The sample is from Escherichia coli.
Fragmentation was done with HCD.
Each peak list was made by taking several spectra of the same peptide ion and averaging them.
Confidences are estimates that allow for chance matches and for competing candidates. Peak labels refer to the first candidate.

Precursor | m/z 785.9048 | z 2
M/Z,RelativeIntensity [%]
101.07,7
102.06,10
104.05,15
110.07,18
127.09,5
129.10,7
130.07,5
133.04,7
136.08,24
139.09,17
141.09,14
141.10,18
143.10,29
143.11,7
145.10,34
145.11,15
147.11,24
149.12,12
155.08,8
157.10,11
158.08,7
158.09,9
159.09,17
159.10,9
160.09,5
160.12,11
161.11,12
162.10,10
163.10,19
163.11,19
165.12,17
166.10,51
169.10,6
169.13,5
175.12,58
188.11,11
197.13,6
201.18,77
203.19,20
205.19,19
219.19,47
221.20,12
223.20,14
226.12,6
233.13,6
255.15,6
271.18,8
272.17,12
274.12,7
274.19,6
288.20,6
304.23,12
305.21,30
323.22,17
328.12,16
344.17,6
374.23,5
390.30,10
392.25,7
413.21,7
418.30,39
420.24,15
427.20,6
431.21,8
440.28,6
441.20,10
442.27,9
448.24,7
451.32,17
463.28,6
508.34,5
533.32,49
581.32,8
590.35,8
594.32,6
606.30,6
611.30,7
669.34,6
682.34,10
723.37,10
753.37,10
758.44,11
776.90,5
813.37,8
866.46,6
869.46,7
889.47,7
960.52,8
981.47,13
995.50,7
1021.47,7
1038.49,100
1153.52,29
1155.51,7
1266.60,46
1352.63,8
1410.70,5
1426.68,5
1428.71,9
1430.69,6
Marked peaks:
M immonium	104.05
C(cam) immonium	133.04
Y immonium	136.08
y1-NH3	158.09
y1	175.12
internal-GPA	226.12
y2-NH3	271.18
internal-AMA	274.12
y2	288.20
whole tag	305.21
a1	390.30
b1	418.30
y3-NH3	431.21
y3	448.24
b2	533.32
b3	590.35
y4	611.30
y5	682.34
b5	758.44
parent-H2O 2+	776.90
y6	813.37
b6	889.47
b7	960.52
y8	981.47
y9-NH3	1021.47
y9	1038.49
y10	1153.52
Likeliest peptide: [iTRAQ8plex]-LDGPAMAYC[Carbamidomethyl]IR, probability 0.99
Backbone bonds with an ion: 9 of 10
Protein's organism: Escherichia coli